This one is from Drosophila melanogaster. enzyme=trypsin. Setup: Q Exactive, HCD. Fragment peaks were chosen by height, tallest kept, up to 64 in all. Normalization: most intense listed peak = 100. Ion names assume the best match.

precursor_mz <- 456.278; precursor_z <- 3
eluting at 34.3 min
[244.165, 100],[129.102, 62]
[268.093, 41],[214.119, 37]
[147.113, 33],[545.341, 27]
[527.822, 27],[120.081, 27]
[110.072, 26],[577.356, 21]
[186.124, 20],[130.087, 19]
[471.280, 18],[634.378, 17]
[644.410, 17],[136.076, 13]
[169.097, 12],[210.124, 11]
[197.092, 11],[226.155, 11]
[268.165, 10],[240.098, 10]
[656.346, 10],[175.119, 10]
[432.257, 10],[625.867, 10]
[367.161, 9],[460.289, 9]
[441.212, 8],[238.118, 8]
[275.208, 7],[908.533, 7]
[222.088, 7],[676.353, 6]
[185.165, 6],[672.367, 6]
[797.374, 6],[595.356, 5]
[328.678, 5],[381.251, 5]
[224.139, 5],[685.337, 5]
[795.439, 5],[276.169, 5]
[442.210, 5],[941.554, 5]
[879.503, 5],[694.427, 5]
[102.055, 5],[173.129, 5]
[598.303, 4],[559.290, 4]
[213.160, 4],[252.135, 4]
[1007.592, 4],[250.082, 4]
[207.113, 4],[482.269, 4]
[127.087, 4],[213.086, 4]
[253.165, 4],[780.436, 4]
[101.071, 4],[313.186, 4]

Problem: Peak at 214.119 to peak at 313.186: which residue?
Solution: A gap of 99.067 fits valine (V), residue mass 99.068.

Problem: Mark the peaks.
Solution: 147.113 [y1]; 275.208 [y2]; 460.289 [y4]; 672.367 [y6]; 941.554 [y8]; 471.280 [y8^2]; 527.822 [y9^2]; 577.356 [y10^2]; 634.378 [y11^2]; 214.119 [b2]; 313.186 [b3]; 129.102 [y1-H2O]; 130.087 [y1-NH3]; 625.867 [y11-NH3^2]; 197.092 [b2-NH3]; 186.124 [a2]; 482.269 [int(IRPD)]; 101.071 [immonium Q]

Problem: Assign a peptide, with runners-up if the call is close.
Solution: VNVLIRPDGQKK
Assignment confidence: confident

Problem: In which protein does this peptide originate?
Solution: IP17216p (RpL23a, A1A6X4), residues 237 to 248.